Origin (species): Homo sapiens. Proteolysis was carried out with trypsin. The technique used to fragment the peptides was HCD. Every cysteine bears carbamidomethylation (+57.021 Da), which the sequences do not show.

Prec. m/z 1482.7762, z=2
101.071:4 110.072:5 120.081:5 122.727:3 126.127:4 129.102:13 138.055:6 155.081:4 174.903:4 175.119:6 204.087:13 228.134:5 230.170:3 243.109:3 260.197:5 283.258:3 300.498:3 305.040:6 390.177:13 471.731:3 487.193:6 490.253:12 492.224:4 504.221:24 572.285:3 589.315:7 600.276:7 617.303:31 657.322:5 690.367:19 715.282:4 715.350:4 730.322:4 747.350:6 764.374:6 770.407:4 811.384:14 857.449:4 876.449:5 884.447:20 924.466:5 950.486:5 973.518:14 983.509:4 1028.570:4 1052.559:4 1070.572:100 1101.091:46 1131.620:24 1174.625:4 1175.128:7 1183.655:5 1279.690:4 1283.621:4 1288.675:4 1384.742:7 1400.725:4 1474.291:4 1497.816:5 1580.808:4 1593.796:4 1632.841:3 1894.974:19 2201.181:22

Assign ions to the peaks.
1070.57 = y10, 1101.09 = y21++, 617.30 = b5, 504.22 = b4, 2201.18 = y21, 1894.97 = b17, 690.37 = y6, 973.52 = y9, 129.10 = y1-H2O, 390.18 = b3, 490.25 = y4, 1175.13 = y22++ iso1, 600.28 = b5-NH3, 1384.74 = y13, 589.32 = y5, 747.35 = b6-NH3, 764.37 = b6, 487.19 = b4-NH3, 110.07 = imm. H, 260.20 = y2, 228.13 = internal-NI, 120.08 = imm. F, 1497.82 = y14, 1183.66 = y11, 101.07 = imm. Q, 1580.81 = b14, 1279.69 = y12-H2O, 1400.73 = b26-H2O++, 1052.56 = y20++, 1174.63 = y22++, 243.11 = internal-QN, 572.29 = y5-NH3

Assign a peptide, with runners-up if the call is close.
NFQNIFPPSATLHLSNIPPSVTVDDLK - confident, 99%

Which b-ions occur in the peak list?
b3, b4, b5, b6, b14 and b17.